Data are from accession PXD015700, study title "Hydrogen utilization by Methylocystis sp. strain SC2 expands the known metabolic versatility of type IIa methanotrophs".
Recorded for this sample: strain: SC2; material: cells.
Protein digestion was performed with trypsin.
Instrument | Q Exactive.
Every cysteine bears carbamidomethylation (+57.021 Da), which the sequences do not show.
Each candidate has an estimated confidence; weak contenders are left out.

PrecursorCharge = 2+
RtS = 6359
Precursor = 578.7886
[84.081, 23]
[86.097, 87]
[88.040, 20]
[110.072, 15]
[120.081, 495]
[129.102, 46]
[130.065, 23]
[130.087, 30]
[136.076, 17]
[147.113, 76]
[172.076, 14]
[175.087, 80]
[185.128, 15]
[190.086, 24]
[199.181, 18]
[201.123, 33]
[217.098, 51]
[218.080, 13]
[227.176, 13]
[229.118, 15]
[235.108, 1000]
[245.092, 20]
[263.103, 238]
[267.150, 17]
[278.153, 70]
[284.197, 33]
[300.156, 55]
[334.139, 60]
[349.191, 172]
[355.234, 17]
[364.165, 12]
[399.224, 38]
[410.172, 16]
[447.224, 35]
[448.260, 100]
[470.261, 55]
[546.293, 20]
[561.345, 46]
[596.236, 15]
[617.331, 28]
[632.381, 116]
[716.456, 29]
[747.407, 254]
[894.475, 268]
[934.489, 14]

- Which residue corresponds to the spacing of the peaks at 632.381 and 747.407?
  Gap 115.026: aspartate (D), residue mass 115.027.

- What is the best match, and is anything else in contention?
  DFFDALVAMK - 99%

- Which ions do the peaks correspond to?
  y1 147.11; y2 278.15; y3 349.19; y4 448.26; y5 561.35; y6 632.38; y7 747.41; y8 894.48; b2 263.10; b3 410.17; b5 596.24; y1-H2O 129.10; y1-NH3 130.09; b2-H2O 245.09; a1 88.04; a2 235.11; int AL 185.13; int ALV 284.20; int DAL 300.16; int FDA 334.14; int ALVA 355.23; int DALV 399.22; int FDAL 447.22; immonium K-NH3 84.08; immonium L/I 86.10; immonium F 120.08

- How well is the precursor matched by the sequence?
  The m/z should be 578.7890 in theory, so the error is -0.7 ppm.

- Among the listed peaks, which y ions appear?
  y1, y2, y3, y4, y5, y6, y7 and y8.

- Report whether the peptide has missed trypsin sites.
  Missed sites: 0.

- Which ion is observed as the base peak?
  It is a2 at m/z 235.108: the first 2 residues (DF), charge 1+, minus CO.